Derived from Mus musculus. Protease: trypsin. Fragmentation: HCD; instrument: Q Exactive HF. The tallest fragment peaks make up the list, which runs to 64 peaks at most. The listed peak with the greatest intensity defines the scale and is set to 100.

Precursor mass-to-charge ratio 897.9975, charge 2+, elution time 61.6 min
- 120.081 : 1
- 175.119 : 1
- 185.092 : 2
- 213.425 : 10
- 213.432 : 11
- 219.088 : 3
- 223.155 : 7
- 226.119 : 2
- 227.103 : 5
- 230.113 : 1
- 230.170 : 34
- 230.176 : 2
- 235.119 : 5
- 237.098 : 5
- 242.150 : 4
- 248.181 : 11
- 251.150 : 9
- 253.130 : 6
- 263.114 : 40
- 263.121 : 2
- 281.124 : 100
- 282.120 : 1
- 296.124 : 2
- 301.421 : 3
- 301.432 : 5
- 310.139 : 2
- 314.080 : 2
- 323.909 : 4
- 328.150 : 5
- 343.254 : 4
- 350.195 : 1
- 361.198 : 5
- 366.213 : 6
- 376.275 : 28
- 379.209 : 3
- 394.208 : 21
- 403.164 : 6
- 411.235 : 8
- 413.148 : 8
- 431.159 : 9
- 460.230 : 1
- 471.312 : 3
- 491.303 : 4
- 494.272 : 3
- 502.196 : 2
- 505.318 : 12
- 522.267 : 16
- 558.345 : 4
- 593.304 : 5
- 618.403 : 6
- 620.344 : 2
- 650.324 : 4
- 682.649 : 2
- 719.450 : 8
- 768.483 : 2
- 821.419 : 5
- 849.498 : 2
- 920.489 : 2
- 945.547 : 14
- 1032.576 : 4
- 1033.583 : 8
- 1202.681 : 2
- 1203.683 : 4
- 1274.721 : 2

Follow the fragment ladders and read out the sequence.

Converting the precursor at m/z 897.9975 (2+) to neutral mass gives 1793.980 Da.

From the C-terminus, the y series, with water plus one proton (19.018) as its origin:
y1 376.275: +357.257 = K(+229.16)
y2 505.318: +129.043 = E
y3 618.403: +113.085 = L/I
y4 719.450: +101.047 = T
y6 945.547: +226.097 = a gap that could be E + P
y7 1032.576: +87.029 = S
y9 1202.681: +170.105 = a gap that could be A + V, or G + L/I
What remains between the final y ion and the whole peptide (MH+)? 592.31 = a gap (residues unknown)

b ions: N-terminus first, starting mass one proton (1.007):
b ion 281.124: +280.117 = a gap (residues unknown)
b ion 394.208: +113.084 = L/I
b ion 522.267: +128.059 = Q
b ion 593.304: +71.037 = A
b ion 650.324: +57.020 = G

Across the two ladders, b 650.324 to the complement of y 1032.576: 113.09 = L/I

Combined: (280.117 Da)LQAGLS(226.097 Da)TLEK(+229.16). These steps give only the mass of each gap. L stands for leucine or isoleucine, which have the same mass.

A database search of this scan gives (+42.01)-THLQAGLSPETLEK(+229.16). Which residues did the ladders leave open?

The gap of 280.117 is (+42.01)-TH, calculated 280.117.
The gap of 226.097 is PE, calculated 226.095.
Peptide mass: 1793.973 Da (calculated).

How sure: 99%
Peak annotations: 376.275 is y(1), 505.318 is y(2), 618.403 is y(3), 719.450 is y(4), 945.547 is y(6), 1032.576 is y(7), 1202.681 is y(9), 281.124 is b(2), 394.208 is b(3), 522.267 is b(4), 593.304 is b(5), 650.324 is b(6), 263.114 is b(2)-H2O, 253.130 is a(2), 366.213 is a(3), 494.272 is a(4), 185.092 is int(SP), 223.155 is int(HL-CO), 227.103 is int(PE), 242.150 is int(LQ), 251.150 is int(HL), 310.139 is int(PET-H2O), 328.150 is int(PET), 379.209 is int(HLQ), 230.170 is intact tag